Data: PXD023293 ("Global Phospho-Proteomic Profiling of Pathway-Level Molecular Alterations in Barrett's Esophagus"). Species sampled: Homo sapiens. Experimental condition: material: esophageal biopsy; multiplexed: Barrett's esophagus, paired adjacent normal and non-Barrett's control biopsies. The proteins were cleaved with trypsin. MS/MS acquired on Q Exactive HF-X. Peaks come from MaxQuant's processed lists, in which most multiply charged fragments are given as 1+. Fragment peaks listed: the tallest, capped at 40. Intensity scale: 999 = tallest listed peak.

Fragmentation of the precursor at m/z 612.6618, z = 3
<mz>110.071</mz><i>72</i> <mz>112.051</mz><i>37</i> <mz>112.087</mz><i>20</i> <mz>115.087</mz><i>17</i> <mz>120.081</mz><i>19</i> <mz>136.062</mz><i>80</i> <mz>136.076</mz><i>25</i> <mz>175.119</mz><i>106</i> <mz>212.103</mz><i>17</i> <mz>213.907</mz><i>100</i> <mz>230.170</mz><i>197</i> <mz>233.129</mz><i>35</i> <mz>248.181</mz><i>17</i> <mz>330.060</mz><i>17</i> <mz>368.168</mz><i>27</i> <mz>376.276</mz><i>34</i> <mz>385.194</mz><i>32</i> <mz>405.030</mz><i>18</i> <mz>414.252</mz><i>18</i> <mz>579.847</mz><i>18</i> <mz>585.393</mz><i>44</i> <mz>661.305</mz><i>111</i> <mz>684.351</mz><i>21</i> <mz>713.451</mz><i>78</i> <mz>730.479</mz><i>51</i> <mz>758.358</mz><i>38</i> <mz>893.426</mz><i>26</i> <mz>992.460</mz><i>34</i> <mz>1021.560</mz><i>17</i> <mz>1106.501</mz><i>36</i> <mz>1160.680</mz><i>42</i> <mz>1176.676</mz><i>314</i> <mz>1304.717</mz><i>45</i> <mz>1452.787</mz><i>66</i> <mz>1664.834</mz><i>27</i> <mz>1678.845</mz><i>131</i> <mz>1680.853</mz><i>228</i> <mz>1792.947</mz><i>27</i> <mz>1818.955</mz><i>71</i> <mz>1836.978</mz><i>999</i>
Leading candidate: GGNRFEPYANPTK[+229.1629]R (0.99)
Chemical formula: C78[13C]4H127N24[15N]O23
Calculated mass: 1834.9641 Da
Mass error: -0.3 ppm
Explained intensity: 25%
Cleavages seen: 7 of 13
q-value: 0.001
Protein match: Heterogeneous nuclear ribonucleoprotein M (HNRNPM, P52272)
Location: 57-70
Observed mass: 1834.964 Da
Order not fixed by the main ion series: G1-R4, Y8-A9, P11-K13
Peak identities:
230.170  whole tag
661.305  b6
175.119  y1
713.451  y4-NH3
730.479  y4
1304.717  y9
758.358  b7
1106.501  b10
992.460  b9
385.194  b4
368.168  b4-NH3
136.076  immonium Y
112.087  immonium R-NH3
120.081  immonium F
414.252  y5-NH3^2+